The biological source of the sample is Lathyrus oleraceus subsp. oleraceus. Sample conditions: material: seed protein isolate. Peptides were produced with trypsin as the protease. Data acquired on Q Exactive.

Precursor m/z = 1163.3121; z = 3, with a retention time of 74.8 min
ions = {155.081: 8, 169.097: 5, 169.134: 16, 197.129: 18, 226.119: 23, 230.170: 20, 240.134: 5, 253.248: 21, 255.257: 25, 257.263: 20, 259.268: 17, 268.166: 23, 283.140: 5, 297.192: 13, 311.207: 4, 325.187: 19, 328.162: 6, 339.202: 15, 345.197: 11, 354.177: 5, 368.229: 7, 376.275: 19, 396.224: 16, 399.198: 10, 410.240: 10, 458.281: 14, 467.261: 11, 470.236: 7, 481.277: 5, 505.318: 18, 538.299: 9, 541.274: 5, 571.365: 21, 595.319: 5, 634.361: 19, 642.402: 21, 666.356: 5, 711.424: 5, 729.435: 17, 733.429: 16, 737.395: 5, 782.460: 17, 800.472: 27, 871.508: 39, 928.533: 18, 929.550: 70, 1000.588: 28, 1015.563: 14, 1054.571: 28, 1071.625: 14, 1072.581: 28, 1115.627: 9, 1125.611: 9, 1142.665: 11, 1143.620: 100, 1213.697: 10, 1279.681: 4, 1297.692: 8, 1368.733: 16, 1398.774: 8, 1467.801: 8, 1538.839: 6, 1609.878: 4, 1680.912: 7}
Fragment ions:
ion	m/z
y1 +K(tmt)	376.275
y2 +E	505.318
y3 +E	634.361
y4 +V	733.429
y6 +PV	929.550
y7 +A	1000.588
y8 +A	1071.625
y9 +A	1142.665
y10 +A	1213.697
y13 +GGA	1398.774
b1 +(tmt)-D	345.197
b2 +L	458.281
b3 +I	571.365
b4 +A	642.402
b5 +S	729.435
b6 +A	800.472
b7 +A	871.508
b8 +G	928.533
b9 +S	1015.563
b10 +G	1072.581
b11 +A	1143.620
b13 +PG	1297.692
b14 +A	1368.733
b15 +V	1467.801
b16 +A	1538.839
b17 +A	1609.878
b18 +A	1680.912
y24-H2O²⁺	1115.627
b5-H2O	711.424
b6-H2O	782.460
b10-H2O	1054.571
b11-H2O	1125.611
b13-H2O	1279.681
PG internal	155.081
AP internal	169.097
PV-CO internal	169.134
PV internal	197.129
GAP internal	226.119
AAP internal	240.134
APV internal	268.166
GAPG internal	283.140
PGAV internal	325.187
AAPV internal	339.202
PGAVA internal	396.224
PVAAA internal	410.240
PGAVAA internal	467.261
intact tag	230.170
Proposed peptides: {"(tmt)-DLIASAAGSGAPGAVAAAPVAAAGGAAAAAPVVEEK(tmt)": 0.99}
Mods: a TMT 6/10/11-plex tag on the N-terminus and a TMT 6/10/11-plex tag on K36 | Elemental formula: C147[13C]8H257N39[15N]2O49 | Monoisotopic mass: 3486.9088 Da | Matched intensity: 83% | Bonds covered: 27 of 35 | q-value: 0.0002 | Measured neutral mass: 3486.914 Da | Residues the ladder does not order: P12-G13, P19-A23, G24-A26, P31-V32